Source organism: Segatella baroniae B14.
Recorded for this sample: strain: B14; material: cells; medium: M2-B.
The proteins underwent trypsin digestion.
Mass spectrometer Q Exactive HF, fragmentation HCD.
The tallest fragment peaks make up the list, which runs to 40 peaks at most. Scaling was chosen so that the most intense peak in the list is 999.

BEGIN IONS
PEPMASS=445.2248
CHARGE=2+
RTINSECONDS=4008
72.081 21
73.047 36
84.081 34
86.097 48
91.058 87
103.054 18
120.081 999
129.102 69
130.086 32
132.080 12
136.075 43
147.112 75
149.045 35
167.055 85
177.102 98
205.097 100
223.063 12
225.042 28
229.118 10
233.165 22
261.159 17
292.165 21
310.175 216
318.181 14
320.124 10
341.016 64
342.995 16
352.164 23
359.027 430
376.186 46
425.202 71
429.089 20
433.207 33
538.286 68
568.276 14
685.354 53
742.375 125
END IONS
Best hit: FGFLDYK
Est. probability: 99%
Formula: C45H60N8O11
Precursor mass error: -3.5 ppm
Cleavages seen: 6 of 6
Measured neutral mass: 888.435 Da
Fragment matches: imm. K-NH3 84.081, imm. L/I 86.097, imm. F 120.081, y1-H2O 129.102, y1-NH3 130.086, imm. Y 136.075, y1 147.112, a2 177.102, b2 205.097, internal LD 229.118, internal FL-CO 233.165, internal FL 261.159, y2-H2O 292.165, y2 310.175, internal GFL 318.181, b3 352.164, internal FLD 376.186, y3 425.202, internal GFLD 433.207, y4 538.286, y5 685.354, y6 742.375